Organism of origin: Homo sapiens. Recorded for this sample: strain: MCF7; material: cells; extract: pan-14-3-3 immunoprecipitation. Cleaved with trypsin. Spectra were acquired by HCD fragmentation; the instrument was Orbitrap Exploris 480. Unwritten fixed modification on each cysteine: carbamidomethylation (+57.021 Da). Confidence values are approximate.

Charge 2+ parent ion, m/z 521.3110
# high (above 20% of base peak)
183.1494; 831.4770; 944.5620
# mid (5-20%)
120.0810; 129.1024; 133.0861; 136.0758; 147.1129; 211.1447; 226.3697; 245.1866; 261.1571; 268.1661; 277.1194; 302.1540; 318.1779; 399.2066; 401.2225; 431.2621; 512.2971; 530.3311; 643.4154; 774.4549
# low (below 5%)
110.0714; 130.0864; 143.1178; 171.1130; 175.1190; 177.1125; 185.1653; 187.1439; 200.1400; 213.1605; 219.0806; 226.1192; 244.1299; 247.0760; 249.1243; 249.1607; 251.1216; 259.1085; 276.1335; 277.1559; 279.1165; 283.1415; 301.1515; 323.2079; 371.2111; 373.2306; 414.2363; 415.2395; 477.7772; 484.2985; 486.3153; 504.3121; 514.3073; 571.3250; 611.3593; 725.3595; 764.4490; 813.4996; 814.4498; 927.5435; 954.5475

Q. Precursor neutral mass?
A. M = (m/z − 1.00728) × 2 = 1040.607 Da.

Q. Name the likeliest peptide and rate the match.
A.
1) PIGMLVLGNK | 99%

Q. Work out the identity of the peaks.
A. 147.1129 is y1, 261.1571 is y2, 318.1779 is y3, 431.2621 is y4, 530.3311 is y5, 643.4154 is y6, 774.4549 is y7, 831.4770 is y8, 944.5620 is y9, 211.1447 is b2, 268.1661 is b3, 399.2066 is b4, 611.3593 is b6, 129.1024 is y1-H2O, 130.0864 is y1-NH3, 244.1299 is y2-NH3, 301.1515 is y3-NH3, 414.2363 is y4-NH3, 814.4498 is y8-NH3, 927.5435 is y9-NH3, 183.1494 is a2, 371.2111 is a4, 143.1178 is int IG-CO, 171.1130 is int IG, 185.1653 is int LV-CO, 213.1605 is int LV, 302.1540 is int IGM, 401.2225 is int GMLV, 415.2395 is int IGML

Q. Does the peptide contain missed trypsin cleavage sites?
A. None.

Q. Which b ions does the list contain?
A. b2, b3, b4 and b6.

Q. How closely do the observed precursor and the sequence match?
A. Since the calculated m/z is 521.3099, the error works out to +2.1 ppm.

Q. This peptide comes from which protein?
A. E3 ubiquitin-protein ligase MYCBP2 (MYCBP2, O75592), residues 2613 to 2622.